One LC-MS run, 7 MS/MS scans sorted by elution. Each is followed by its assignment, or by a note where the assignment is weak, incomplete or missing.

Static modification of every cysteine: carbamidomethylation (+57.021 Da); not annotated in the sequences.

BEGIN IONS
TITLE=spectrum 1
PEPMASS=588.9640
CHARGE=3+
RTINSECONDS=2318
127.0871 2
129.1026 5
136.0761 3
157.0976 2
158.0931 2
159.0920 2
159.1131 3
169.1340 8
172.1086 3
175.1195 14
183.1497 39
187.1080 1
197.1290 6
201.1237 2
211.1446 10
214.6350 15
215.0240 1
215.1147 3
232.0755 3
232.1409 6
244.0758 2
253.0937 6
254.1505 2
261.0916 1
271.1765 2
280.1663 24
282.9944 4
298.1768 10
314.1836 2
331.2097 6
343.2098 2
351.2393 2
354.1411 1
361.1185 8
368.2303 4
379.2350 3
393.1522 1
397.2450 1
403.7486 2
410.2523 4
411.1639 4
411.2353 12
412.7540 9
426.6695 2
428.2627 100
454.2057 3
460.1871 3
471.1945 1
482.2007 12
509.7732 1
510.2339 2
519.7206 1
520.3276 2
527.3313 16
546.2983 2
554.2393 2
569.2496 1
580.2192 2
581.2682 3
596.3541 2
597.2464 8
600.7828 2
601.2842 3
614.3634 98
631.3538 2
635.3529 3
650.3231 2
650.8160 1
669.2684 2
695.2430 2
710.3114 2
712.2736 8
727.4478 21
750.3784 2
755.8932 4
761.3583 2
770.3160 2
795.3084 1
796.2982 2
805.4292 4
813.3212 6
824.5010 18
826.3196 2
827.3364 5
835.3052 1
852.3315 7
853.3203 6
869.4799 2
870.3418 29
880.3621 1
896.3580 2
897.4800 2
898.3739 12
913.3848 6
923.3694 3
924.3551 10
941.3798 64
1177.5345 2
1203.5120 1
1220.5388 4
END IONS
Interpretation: (+43.01)-GMEVHDTGAPISVPVGR
How sure: 90%
Molecular formula: C74H121N23O25S; Bonds covered: 15 of 16; From protein: ATP synthase subunit beta (atpD, A0A0S4KNY5); Location: 74-90; Species: Candidatus Nitrospira
Ions assigned:
129.1026 → internal VG-CO
157.0976 → internal VG
158.0931 → y1-NH3
159.1131 → internal SV-CO
169.1340 → internal VP-CO
175.1195 → y1
183.1497 → internal PI-CO
187.1080 → internal SV
197.1290 → internal VP
201.1237 → internal IS
211.1446 → internal PI
214.6350 → y4++
215.1147 → y2-NH3
232.0755 → b2
232.1409 → y2
253.0937 → internal HD
254.1505 → internal PVG
261.0916 → internal ME
280.1663 → internal PIS-H2O
298.1768 → internal PIS
314.1836 → y3-NH3
331.2097 → y3
354.1411 → internal HDT
361.1185 → b3
397.2450 → internal PISV
403.7486 → y8-H2O++
410.2523 → y4-H2O
411.1639 → internal HDTG
411.2353 → y4-NH3
412.7540 → y8++
426.6695 → b8-H2O++
428.2627 → y4
460.1871 → b4
471.1945 → b9++
519.7206 → b10++
527.3313 → y5
569.2496 → a5
596.3541 → y6-H2O
597.2464 → b5
614.3634 → y6
712.2736 → b6
727.4478 → y7
795.3084 → b7-H2O
813.3212 → b7
824.5010 → y8
852.3315 → b8-H2O
870.3418 → b8
913.3848 → a9
923.3694 → b9-H2O
941.3798 → b9
1220.5388 → b12-H2O

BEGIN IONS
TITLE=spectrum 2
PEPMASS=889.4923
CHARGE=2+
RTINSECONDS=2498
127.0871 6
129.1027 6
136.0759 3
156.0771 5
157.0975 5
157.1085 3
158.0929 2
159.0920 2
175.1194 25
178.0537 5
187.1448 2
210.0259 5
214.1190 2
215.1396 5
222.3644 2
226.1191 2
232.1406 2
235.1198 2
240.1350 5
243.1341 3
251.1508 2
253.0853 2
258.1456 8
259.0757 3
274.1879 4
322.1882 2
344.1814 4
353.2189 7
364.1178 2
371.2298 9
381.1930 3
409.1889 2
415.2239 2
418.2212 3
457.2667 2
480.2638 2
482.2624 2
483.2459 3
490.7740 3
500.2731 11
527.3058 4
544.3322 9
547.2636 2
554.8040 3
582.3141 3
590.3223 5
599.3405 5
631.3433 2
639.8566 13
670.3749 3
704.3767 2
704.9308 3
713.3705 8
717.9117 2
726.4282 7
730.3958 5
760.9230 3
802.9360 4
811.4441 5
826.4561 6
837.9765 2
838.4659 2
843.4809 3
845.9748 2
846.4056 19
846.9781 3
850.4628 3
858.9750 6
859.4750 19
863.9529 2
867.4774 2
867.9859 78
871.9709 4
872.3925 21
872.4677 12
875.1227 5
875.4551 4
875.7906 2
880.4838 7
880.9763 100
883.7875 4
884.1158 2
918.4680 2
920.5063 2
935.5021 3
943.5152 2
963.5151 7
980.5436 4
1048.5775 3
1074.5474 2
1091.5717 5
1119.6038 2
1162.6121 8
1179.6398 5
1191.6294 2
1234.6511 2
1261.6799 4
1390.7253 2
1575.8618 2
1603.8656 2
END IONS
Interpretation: (+43.01)-LTLEVAQHLGENRVR
How sure: 50%
Ions assigned:
129.1027 → a1
157.0975 → b1
157.1085 → y1-H2O
158.0929 → y1-NH3
175.1194 → y1
187.1448 → internal TL-CO
215.1396 → internal TL
240.1350 → b2-H2O
243.1341 → internal LE
251.1508 → internal HL
258.1456 → b2
274.1879 → y2
344.1814 → internal TLE
353.2189 → b3-H2O
371.2298 → b3
482.2624 → b4-H2O
490.7740 → y8++
500.2731 → b4
527.3058 → y4-NH3
544.3322 → y4
554.8040 → y9++
590.3223 → y10++
599.3405 → b5
631.3433 → y11-NH3++
639.8566 → y11++
670.3749 → b6
704.3767 → y12++
713.3705 → y6-NH3
730.3958 → y6
760.9230 → y13++
802.9360 → y14-NH3++
811.4441 → y14++
826.4561 → y7-NH3
843.4809 → y7
880.4838 → prec-H2O++
880.9763 → prec-NH3++
918.4680 → b8-NH3
935.5021 → b8
963.5151 → y8-NH3
980.5436 → y8
1048.5775 → b9
1091.5717 → y9-NH3
1162.6121 → y10-NH3
1179.6398 → y10
1234.6511 → b11
1261.6799 → y11-NH3
1390.7253 → y12-NH3
1575.8618 → a14
1603.8656 → b14

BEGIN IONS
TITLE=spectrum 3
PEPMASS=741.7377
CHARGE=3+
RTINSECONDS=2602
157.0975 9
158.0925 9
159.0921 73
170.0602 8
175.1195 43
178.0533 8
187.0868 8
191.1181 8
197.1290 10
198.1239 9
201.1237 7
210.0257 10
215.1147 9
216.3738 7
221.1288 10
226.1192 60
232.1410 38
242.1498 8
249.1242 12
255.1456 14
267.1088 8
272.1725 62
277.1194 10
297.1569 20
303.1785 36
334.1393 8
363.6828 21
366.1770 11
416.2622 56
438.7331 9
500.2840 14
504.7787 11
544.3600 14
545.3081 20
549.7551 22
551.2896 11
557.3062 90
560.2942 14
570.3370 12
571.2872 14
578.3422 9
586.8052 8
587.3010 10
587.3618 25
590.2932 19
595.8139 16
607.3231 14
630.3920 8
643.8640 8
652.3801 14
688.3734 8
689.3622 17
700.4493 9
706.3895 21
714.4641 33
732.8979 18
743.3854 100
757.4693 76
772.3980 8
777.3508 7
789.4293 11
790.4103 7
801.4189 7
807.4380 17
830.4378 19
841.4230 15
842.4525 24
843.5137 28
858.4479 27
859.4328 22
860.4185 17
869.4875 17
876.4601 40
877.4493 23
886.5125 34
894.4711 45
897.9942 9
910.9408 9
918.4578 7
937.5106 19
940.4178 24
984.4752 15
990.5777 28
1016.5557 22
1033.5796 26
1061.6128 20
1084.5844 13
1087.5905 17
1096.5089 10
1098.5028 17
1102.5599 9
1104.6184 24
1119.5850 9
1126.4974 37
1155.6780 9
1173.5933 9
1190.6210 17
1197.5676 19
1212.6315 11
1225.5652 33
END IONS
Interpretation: QLVHEVTSPQAFEGLK(+43.01)LAGR
How sure: 90%
Molecular formula: C98H159N29O30; Bonds covered: 15 of 19; From protein: 3-isopropylmalate dehydratase large subunit (leuC, A0A0S4KPT5); Location: 31-50; Species: Candidatus Nitrospira
Ions assigned:
158.0925 → y1-NH3
175.1195 → y1
215.1147 → y2-NH3
232.1410 → y2
242.1498 → b2
297.1569 → internal PQA
303.1785 → y3
334.1393 → internal FEG
366.1770 → internal VHE
416.2622 → y4
438.7331 → b8-H2O++
551.2896 → b10-H2O++
560.2942 → b10++
570.3370 → y5-NH3
586.8052 → b11-H2O++
587.3010 → b11-NH3++
587.3618 → y5
590.2932 → b5-NH3
595.8139 → b11++
607.3231 → b5
688.3734 → b6-H2O
689.3622 → b6-NH3
700.4493 → y6
706.3895 → b6
757.4693 → y7
789.4293 → b7-H2O
790.4103 → b7-NH3
807.4380 → b7
869.4875 → y8-NH3
876.4601 → b8-H2O
877.4493 → b8-NH3
886.5125 → y8
894.4711 → b8
1016.5557 → y9-NH3
1033.5796 → y9
1087.5905 → y10-NH3
1102.5599 → b10-NH3
1104.6184 → y10
1119.5850 → b10
1173.5933 → b11-NH3
1190.6210 → b11

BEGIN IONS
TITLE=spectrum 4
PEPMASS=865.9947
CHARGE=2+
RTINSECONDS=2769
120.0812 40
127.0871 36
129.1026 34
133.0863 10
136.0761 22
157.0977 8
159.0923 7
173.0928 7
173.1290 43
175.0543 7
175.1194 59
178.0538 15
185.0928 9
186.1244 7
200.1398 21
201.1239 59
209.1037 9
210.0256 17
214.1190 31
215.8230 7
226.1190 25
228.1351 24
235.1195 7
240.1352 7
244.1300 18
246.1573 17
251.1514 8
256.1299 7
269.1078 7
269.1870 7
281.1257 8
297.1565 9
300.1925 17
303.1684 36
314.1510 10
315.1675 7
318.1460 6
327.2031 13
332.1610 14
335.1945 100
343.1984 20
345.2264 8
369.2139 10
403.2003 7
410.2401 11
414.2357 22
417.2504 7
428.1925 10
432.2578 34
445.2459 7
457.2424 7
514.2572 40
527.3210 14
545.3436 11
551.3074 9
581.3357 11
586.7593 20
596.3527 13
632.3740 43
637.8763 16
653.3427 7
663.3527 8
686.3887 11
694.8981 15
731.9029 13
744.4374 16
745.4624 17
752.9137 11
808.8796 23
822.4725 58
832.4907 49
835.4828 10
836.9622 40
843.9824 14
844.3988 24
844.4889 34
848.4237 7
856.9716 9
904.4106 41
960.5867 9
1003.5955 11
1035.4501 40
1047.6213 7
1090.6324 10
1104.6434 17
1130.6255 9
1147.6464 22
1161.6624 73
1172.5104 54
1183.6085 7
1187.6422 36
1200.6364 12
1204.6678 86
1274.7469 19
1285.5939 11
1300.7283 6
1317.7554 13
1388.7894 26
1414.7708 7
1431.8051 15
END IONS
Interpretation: (+43.01)-SLVNLGGSKSISISVAR
How sure: 80%
Other contenders: SLVNLGGSK(+43.01)SISISVAR (5%)
From protein: Keratin, type II cytoskeletal 1 (KRT1, P04264); Location: 66-82; Species: Homo sapiens
Ions assigned, taking the likeliest candidate:
175.1194 → y1
226.1190 → b2-H2O
228.1351 → internal LGG
244.1300 → b2
246.1573 → y2
300.1925 → internal ISV
303.1684 → internal SKS
315.1675 → internal LGGS
327.2031 → internal LVN
343.1984 → b3
345.2264 → y3
432.2578 → y4
457.2424 → b4
545.3436 → y5
581.3357 → y12++
632.3740 → y6
637.8763 → y13++
686.3887 → y14-NH3++
694.8981 → y14++
744.4374 → y15++
745.4624 → y7
832.4907 → y8
960.5867 → y9
1047.6213 → y10
1104.6434 → y11
1161.6624 → y12
1274.7469 → y13
1388.7894 → y14

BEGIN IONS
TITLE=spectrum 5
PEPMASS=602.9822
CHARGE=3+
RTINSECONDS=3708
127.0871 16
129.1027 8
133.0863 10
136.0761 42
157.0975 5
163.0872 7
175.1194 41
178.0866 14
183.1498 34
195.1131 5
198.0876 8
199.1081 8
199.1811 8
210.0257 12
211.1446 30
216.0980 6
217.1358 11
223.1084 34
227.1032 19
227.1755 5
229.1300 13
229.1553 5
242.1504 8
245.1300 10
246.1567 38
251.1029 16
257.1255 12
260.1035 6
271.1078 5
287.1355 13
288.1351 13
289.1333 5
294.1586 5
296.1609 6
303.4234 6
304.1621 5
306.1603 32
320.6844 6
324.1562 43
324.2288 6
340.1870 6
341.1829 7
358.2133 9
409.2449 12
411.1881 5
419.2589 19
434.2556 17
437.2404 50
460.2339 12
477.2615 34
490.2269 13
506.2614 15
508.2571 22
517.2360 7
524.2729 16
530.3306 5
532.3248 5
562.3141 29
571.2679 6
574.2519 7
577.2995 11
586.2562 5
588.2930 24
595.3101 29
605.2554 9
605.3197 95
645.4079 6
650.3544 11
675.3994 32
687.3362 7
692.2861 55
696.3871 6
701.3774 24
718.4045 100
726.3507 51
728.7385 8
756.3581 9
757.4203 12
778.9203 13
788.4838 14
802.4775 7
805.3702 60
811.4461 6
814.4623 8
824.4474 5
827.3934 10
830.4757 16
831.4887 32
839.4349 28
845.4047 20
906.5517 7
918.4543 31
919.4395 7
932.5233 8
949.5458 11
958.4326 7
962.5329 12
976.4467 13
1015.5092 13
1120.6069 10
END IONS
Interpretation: YSPPEISAMILQK(+43.01)MR
How sure: 90%
Molecular formula: C79H131N21O23S2; Bonds covered: 10 of 14; From protein: Chaperone protein DnaK (dnaK, A0A0S4KWA8); Location: 110-124; Species: Candidatus Nitrospira
Ions assigned:
136.0761 → imm(Y)
175.1194 → y1
223.1084 → a2
251.1029 → b2
289.1333 → y2-NH3
306.1603 → y2
324.1562 → internal PPE
340.1870 → internal PEI
411.1881 → internal SPPE
437.2404 → internal PPEI
460.2339 → y3-NH3
477.2615 → y3
524.2729 → internal PPEIS
574.2519 → b5
588.2930 → y4-NH3
595.3101 → internal PPEISA
605.3197 → y4
687.3362 → b6
701.3774 → y5-NH3
718.4045 → y5
756.3581 → b7-H2O
778.9203 → y13++
814.4623 → y6-NH3
827.3934 → b8-H2O
831.4887 → y6
845.4047 → b8
958.4326 → b9-H2O
962.5329 → y7
976.4467 → b9
1120.6069 → y9

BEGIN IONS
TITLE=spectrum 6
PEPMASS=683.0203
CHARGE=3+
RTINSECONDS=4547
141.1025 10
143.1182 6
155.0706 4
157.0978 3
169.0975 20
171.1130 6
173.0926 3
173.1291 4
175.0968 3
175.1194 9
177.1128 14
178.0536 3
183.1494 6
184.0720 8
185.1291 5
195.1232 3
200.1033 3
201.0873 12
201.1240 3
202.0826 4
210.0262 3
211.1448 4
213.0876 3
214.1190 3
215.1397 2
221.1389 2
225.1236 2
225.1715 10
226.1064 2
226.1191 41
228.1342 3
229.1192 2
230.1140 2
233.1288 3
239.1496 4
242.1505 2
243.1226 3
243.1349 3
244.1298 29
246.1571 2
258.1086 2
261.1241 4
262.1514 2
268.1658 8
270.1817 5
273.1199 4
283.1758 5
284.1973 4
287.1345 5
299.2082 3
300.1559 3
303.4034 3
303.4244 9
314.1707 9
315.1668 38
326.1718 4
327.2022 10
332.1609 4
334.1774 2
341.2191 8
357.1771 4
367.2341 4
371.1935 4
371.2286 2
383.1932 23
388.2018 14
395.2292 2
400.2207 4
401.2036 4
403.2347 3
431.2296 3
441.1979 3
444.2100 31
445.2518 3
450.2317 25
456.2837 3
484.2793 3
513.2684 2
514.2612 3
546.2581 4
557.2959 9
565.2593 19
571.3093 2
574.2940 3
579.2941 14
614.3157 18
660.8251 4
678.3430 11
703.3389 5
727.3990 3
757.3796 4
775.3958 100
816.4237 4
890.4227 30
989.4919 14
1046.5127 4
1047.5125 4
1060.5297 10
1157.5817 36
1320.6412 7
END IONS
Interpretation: (+43.01)-SLAELGIYPAVDPLDSTSR
How sure: 90%
Molecular formula: C89H143N23O32; Bonds covered: 16 of 18; From protein: ATP synthase subunit beta (atpD, A0A0S4KNY5); Location: 341-359; Species: Candidatus Nitrospira
Ions assigned:
141.1025 → internal PA-CO
143.1182 → internal LG-CO
169.0975 → internal PA
171.1130 → internal LG
173.0926 → internal AE-CO
175.1194 → y1
183.1494 → internal PL-CO
185.1291 → internal LA
201.0873 → internal AE
201.1240 → internal LD-CO
211.1448 → internal PL
213.0876 → internal DP
215.1397 → internal EL-CO
225.1236 → internal EL-H2O
226.1191 → b2-H2O
229.1192 → internal LD
233.1288 → internal YP-CO
243.1349 → internal EL
244.1298 → b2
261.1241 → internal YP
262.1514 → y2
268.1658 → internal PAV
284.1973 → internal LGI
300.1559 → internal ELG
314.1707 → internal LAE
315.1668 → b3
326.1718 → internal DPL
332.1609 → internal YPA
334.1774 → internal GIY
371.1935 → internal AELG
383.1932 → internal PAVD
388.2018 → y7++
431.2296 → internal GIYP
441.1979 → internal DPLD
444.2100 → b4
450.2317 → y4
557.2959 → b5
565.2593 → y5
579.2941 → y11++
614.3157 → b6
660.8251 → y12++
678.3430 → y6
727.3990 → b7
757.3796 → y7-H2O
775.3958 → y7
890.4227 → y8
989.4919 → y9
1060.5297 → y10
1157.5817 → y11
1320.6412 → y12

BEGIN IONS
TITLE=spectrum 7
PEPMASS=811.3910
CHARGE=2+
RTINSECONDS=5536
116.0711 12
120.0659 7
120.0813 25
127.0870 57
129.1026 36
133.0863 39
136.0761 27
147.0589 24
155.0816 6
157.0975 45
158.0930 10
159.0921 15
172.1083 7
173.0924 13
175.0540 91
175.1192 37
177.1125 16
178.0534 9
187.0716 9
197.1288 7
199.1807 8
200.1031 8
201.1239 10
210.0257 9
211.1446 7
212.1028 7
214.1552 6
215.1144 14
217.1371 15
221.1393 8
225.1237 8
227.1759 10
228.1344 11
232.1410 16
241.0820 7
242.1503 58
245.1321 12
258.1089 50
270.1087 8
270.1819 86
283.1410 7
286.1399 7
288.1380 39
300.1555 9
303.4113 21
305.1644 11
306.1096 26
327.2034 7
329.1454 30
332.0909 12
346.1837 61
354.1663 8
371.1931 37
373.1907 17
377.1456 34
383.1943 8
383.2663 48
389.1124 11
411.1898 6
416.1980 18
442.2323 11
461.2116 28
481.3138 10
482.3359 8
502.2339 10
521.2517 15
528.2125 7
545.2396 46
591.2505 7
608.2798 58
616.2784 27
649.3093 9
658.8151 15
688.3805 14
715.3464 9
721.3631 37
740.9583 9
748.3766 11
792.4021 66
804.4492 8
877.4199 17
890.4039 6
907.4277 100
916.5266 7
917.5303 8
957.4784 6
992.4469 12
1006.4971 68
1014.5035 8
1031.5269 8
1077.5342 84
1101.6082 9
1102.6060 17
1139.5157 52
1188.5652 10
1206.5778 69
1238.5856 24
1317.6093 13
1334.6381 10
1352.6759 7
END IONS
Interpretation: (+43.01)-MLQEAVDALFDNGR
How sure: 90%
Molecular formula: C68H108N20O24S; Bonds covered: 13 of 13; From protein: DNA-directed RNA polymerase subunit beta' (rpoC, A0A0S4KU45); Location: 299-312; Species: Candidatus Nitrospira
Ions assigned:
120.0813 → imm(F)
147.0589 → a1
158.0930 → y1-NH3
175.0540 → b1
175.1192 → y1
187.0716 → internal DA
214.1552 → internal LQ-CO
215.1144 → y2-NH3
232.1410 → y2
242.1503 → internal LQ
258.1089 → internal QE
286.1399 → internal AVD
288.1380 → b2
300.1555 → internal EAV
329.1454 → internal QEA
346.1837 → y3
371.1931 → internal LQE
377.1456 → internal FDN
416.1980 → b3
442.2323 → internal LQEA
461.2116 → y4
528.2125 → b4-NH3
545.2396 → b4
591.2505 → y5-NH3
608.2798 → y5
616.2784 → b5
658.8151 → y12-H2O++
715.3464 → b6
721.3631 → y6
792.4021 → y7
890.4039 → y8-NH3
907.4277 → y8
1006.4971 → y9
1014.5035 → b9
1077.5342 → y10
1188.5652 → y11-H2O
1206.5778 → y11
1317.6093 → y12-NH3
1334.6381 → y12

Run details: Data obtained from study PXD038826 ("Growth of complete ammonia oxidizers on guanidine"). Source species: Candidatus Nitrospira inopinata. Proteomics of the comammox bacterium Nitrospira inopinata grown on guanidine or ammonium as sole substrate. The design compares protein expression between the two substrate treatments, with replicate cultures. The enzyme used for digestion was trypsin. Instrument and fragmentation method: Q Exactive HF, HCD.